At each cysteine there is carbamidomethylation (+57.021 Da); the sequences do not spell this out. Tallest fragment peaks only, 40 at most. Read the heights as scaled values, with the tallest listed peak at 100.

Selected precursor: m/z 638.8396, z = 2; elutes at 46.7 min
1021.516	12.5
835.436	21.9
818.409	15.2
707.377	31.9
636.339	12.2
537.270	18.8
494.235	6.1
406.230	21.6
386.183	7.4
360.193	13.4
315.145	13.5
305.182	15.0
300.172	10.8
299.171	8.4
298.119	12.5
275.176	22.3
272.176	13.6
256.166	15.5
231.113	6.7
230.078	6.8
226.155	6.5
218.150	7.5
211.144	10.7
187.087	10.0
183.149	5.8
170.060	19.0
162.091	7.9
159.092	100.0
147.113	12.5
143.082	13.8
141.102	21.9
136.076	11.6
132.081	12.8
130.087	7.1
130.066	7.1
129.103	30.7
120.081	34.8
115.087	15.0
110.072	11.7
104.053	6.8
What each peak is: y1 +K 147.113 | y2 +A 218.150 | y3 +S 305.182 | y4 +T 406.230 | y5 +M 537.270 | y6 +V 636.339 | y7 +A 707.377 | y8 +Q 835.436 | y9 +W 1021.516 | b2 +AA 143.082 | b3 +L 256.166 | y1-H2O 129.103 | y1-NH3 130.087 | y8-NH3 818.409 | a2 115.087 | LW-CO internal 272.176 | QAV internal 299.171 | LW internal 300.172 | WQ internal 315.145 | WQA internal 386.183 | M immonium 104.053 | W immonium 159.092
Ranked matches:
#1 AALWQAVMTSAK (99%)
Theoretical neutral mass: 1275.6645 Da; Matched intensity: 64%; Neutral mass: 1275.665 Da; Order not shown by the fragments: none

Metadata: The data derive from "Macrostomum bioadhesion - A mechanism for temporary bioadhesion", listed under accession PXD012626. Origin (species): Macrostomum lignano. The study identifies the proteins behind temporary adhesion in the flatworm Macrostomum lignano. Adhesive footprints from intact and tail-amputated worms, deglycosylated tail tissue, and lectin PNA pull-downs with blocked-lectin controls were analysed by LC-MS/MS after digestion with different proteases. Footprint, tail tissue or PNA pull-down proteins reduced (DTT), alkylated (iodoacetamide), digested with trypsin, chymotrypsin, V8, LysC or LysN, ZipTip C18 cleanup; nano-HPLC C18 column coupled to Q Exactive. Experimental condition: strain: DV1. Proteins were subjected to digestion with trypsin. Acquired on Q Exactive with HCD.